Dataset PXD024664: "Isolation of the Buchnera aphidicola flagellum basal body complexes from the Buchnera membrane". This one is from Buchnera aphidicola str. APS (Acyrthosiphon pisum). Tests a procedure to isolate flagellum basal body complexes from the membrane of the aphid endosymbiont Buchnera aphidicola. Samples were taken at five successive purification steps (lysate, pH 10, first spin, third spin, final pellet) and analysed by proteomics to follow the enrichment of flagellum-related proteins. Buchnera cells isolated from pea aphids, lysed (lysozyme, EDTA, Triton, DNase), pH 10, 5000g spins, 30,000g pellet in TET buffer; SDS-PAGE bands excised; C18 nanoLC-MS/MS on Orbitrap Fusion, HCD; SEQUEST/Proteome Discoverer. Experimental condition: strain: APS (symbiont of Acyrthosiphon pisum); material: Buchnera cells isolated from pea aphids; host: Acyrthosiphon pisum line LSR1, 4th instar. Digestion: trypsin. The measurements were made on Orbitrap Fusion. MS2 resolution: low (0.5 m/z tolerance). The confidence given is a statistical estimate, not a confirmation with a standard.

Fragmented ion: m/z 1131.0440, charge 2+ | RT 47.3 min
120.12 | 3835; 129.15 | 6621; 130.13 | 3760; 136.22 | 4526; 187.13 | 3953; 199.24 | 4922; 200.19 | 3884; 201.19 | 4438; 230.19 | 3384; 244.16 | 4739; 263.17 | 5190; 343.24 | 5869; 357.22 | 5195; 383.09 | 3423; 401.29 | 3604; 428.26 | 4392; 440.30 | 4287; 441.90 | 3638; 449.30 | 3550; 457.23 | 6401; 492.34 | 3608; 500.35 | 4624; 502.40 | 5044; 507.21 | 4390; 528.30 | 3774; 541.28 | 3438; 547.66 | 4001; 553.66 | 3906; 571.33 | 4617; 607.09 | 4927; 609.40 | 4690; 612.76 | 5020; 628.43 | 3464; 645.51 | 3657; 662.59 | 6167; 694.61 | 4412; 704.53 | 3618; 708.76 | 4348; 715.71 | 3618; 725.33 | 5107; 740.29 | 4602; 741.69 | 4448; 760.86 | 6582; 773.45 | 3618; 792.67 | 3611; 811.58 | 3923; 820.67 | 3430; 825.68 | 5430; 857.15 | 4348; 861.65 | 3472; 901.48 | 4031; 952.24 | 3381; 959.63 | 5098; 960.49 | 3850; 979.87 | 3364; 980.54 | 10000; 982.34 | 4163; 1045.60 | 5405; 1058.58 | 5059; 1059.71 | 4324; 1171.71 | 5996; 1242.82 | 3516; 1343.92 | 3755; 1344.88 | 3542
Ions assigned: 343.24 [y3], 457.23 [y4], 571.33 [y5], 959.63 [y9], 1058.58 [y10], 1171.71 [y11], 1242.82 [y12], 1343.92 [y13], 357.22 [b4], 428.26 [b5], 129.15 [y1-H2O], 740.29 [b9-H2O], 960.49 [y9 isotope], 1059.71 [y10 isotope], 1344.88 [y13 isotope]
Putative peptide: DGPSAGAAMC(cam)TAIVSSLTNNPVK (confidence 90%)
Calculated mass: 2260.0828 Da; Precursor mass error: -4.1 ppm; Bond coverage: 10 of 22; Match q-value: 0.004; Observed mass: 2260.073 Da; Order not fixed by the main ion series: D1-S4, G6-C10, S15-T18, P21-K23